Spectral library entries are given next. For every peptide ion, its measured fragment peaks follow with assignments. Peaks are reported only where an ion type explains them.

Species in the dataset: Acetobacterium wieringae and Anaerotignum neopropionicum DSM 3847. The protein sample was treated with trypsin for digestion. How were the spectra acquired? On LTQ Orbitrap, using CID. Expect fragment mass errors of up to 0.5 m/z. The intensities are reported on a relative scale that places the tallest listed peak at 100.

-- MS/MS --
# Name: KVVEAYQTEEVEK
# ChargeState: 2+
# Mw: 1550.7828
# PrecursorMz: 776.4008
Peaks
258.2;6 "y2-H2O" | 276.1;5 "y2" | 309.2;6 "b3-H2O" | 327.3;7 "b3" | 375.2;8 "y3" | 428.2;3 "a4"
438.2;7 "b4-H2O" | 456.3;4 "b4" | 486.3;9 "y4-H2O" | 504.4;15 "y4" | 509.3;9 "b5-H2O" | 527.3;12 "b5"
615.3;4 "y5-H2O" | 633.4;7 "y5" | 672.5;7 "b6-H2O" | 690.4;15 "b6" | 734.4;33 "y6" | 735.3;3 "y6+i"
767.7;31 "precursor-H2O^2" | 818.4;13 "b7" | 819.4;6 "b7+i" | 844.4;12 "y7-H2O" | 845.5;14 "y7-NH3" | 862.4;28 "y7"
919.4;6 "b8" | 1025.5;86 "y8" | 1026.5;15 "y8+i" | 1048.6;21 "b9" | 1049.6;4 "b9+i" | 1079.3;4 "y9-NH3"
1096.4;67 "y9" | 1097.5;17 "y9+i" | 1160.6;5 "b10-NH3" | 1177.5;21 "b10" | 1178.6;5 "b10+i" | 1207.4;10 "y10-H2O"
1225.5;68 "y10" | 1226.7;14 "y10+i" | 1258.5;4 "b11-H2O" | 1276.5;31 "b11" | 1277.5;10 "b11+i" | 1324.5;100 "y11"
1325.6;29 "y11+i" | 1405.6;26 "b12" | 1406.6;11 "b12+i" | 1423.6;39 "y12" | 1424.7;17 "y12+i"
Reliability: secure

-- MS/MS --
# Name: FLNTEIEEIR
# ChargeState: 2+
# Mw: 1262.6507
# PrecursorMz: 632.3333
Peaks
233.2;9 "a2" | 261.1;14 "b2" | 288.2;10 "y2" | 375.2;4 "b3" | 417.4;13 "y3" | 458.3;5 "b4-H2O"
476.2;6 "b4" | 493.4;22 "y8-H2O^2" | 546.4;32 "y4" | 605.2;30 "b5" | 623.5;100 "precursor-H2O^2" | 659.4;62 "y5"
718.3;13 "b6" | 770.5;4 "y6-H2O" | 788.6;24 "y6" | 847.4;3 "b7" | 889.5;31 "y7" | 958.6;4 "b8-H2O"
959.5;4 "b8-NH3" | 985.5;10 "y8-H2O" | 1003.5;85 "y8" | 1071.6;3 "b9-H2O" | 1072.5;4 "b9-NH3" | 1089.4;10 "b9"
Reliability: secure